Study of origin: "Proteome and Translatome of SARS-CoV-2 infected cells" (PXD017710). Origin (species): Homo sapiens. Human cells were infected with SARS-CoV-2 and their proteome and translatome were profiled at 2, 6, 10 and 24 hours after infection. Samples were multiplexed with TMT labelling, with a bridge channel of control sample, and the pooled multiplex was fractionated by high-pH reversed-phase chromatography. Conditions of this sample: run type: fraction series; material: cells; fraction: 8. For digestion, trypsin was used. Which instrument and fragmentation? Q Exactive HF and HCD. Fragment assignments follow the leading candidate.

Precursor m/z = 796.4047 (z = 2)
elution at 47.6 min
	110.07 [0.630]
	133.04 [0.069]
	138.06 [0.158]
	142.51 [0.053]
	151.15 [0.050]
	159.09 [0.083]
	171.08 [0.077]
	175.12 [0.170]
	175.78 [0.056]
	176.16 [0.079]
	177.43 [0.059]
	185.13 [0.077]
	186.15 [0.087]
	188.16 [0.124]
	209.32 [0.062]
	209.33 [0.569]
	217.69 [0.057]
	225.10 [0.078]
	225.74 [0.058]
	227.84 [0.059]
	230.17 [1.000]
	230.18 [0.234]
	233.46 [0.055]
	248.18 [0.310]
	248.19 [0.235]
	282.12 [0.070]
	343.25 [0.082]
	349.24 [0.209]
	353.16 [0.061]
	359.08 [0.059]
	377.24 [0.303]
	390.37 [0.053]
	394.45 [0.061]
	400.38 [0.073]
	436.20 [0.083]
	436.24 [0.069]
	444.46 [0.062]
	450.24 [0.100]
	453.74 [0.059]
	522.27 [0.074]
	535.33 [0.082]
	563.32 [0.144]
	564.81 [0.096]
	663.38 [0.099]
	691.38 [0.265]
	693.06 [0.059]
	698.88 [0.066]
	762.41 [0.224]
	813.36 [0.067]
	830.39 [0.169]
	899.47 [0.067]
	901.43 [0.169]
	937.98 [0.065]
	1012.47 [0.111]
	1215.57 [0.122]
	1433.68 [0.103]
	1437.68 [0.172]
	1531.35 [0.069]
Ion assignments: 175.12 = y1, 436.20 = y3, 830.39 = y7, 901.43 = y8, 1215.57 = y10, 377.24 = b1, 563.32 = b2, 691.38 = b3, 762.41 = b4, 899.47 = b5, 450.24 = b5²⁺, 522.27 = b7²⁺, 813.36 = y7-NH3, 1012.47 = y9-NH3, 349.24 = a1, 535.33 = a2, 663.38 = a3, 282.12 = internal-HSG, 353.16 = internal-AHSG, 110.07 = imm(H), 133.04 = imm(C(cam)), 159.09 = imm(W), 230.17 = tag ion
Leading candidate: (+229.16)-FWQAHSGIC(+57.02)TR (confidence 0.99)
PTMs: a TMT 6/10/11-plex tag on the N-terminus and carbamidomethylation on C9 | Formula: C68[13C]4H107N20[15N]O18S | Theoretical neutral mass: 1590.7928 Da | Share of listed intensity explained: 54% | Cleavages seen: 8 of 10 | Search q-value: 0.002 | Order not fixed by the main ion series: S6-G7, C9-T10